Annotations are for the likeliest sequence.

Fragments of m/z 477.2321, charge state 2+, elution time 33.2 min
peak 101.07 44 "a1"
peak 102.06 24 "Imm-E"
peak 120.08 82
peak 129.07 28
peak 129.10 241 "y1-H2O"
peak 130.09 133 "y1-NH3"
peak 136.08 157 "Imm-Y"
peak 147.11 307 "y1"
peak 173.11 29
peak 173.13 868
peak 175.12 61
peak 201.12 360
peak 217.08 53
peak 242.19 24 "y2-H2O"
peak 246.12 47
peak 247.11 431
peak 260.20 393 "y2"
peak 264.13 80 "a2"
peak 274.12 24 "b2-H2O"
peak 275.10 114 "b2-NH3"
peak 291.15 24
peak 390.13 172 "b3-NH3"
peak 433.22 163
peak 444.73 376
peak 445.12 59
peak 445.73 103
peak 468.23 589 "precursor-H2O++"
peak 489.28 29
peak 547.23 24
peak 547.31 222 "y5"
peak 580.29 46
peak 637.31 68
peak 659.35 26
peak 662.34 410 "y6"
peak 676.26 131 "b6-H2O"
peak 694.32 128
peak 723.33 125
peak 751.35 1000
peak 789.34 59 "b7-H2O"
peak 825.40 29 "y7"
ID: QYDASELK (prob. 99%)
Mods: none | Intensity explained: 43% | Backbone bonds with an ion: 5 of 7 | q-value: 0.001 | Termini: one end was not made by the enzyme | Order not fixed by the main ion series: A4-E6

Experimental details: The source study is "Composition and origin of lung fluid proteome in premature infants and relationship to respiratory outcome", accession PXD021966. Origin (species): Homo sapiens. Conditions of this sample: material: tracheal aspirate; clinical group: intubated premature infant with lung injury. The digestion used trypsin. Fragmentation: HCD; instrument: Q Exactive.